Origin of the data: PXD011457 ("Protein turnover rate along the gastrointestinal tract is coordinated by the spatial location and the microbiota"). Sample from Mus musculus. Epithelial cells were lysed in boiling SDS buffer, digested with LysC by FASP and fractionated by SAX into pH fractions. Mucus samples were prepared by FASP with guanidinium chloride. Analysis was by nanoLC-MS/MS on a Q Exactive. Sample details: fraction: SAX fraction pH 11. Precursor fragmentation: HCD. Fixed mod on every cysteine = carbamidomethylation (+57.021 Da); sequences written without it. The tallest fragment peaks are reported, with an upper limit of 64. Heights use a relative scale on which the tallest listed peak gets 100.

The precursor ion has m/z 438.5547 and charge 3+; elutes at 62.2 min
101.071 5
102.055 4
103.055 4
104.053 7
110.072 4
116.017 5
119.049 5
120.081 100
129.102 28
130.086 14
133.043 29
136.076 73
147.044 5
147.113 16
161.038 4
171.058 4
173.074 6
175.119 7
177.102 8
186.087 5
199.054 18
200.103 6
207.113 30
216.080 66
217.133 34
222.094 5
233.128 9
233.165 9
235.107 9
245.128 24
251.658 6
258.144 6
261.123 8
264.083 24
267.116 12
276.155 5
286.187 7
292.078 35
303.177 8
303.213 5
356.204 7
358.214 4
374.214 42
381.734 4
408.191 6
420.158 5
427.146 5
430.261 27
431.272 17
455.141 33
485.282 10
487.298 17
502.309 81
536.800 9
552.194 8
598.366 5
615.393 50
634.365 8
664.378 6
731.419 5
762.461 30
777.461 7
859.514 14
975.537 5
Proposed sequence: CMYPFIAQRK (confidence 0.99)
Modifications: only the fixed ones | Precursor error: +0.2 ppm | From protein: Retinol dehydrogenase 10 (Rdh10, Q8VCH7) | Species: Mus musculus | Order not fixed by the main ion series: C1-M2
Peak annotations:
- 101.071: Imm-Q
- 104.053: Imm-M
- 120.081: Imm-F
- 129.102: y1-H2O
- 130.086: y1-NH3
- 133.043: a1
- 136.076: Imm-Y
- 147.113: y1
- 200.103: internal AQ
- 217.133: internal PF-CO
- 233.128: internal YP-CO
- 245.128: internal PF
- 251.658: y4²⁺
- 261.123: internal YP
- 264.083: a2
- 286.187: y2-NH3
- 292.078: b2
- 303.213: y2
- 356.204: internal AQR
- 358.214: internal PFI
- 381.734: y6²⁺
- 408.191: internal YPF
- 427.146: a3
- 430.261: y7²⁺
- 431.272: y3
- 455.141: b3
- 485.282: y4-NH3
- 502.309: y4
- 552.194: b4
- 598.366: y5-NH3
- 615.393: y5
- 762.461: y6
- 859.514: y7